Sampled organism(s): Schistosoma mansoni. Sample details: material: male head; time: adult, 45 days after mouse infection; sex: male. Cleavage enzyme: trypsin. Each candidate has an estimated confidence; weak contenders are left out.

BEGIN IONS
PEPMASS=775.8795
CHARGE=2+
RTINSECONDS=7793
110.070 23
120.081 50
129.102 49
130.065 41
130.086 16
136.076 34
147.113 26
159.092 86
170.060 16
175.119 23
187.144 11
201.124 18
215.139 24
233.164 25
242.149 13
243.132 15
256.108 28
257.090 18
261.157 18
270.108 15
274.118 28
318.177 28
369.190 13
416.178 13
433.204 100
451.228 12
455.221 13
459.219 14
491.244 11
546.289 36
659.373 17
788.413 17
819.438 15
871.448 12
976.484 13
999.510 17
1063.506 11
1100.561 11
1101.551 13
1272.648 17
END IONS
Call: WSLTGAM(+15.99)ELLN(+0.98)GNK
Confidence: 98%
Next best: none found
Precursor error: -0.1 ppm
Bonds covered: 9 of 13
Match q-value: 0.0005
Annotated peaks: y1-H2O at 129.102, y1-NH3 at 130.086, y1 at 147.113, imm W at 159.092, internal-LT-CO at 187.144, internal-SL at 201.124, internal-LT at 215.139, internal-EL at 243.132, b2-H2O at 256.108, y2 at 261.157, b2 at 274.118, y3 at 318.177, b3-H2O at 369.190, y4-NH3 at 416.178, y4 at 433.204, y8-H2O 2+ at 459.219, y5 at 546.289, y6 at 659.373, y7 at 788.413, y8-CH4SO at 871.448, y10-CH4SO at 999.510, y10 at 1063.506, y11-CH4SO at 1100.561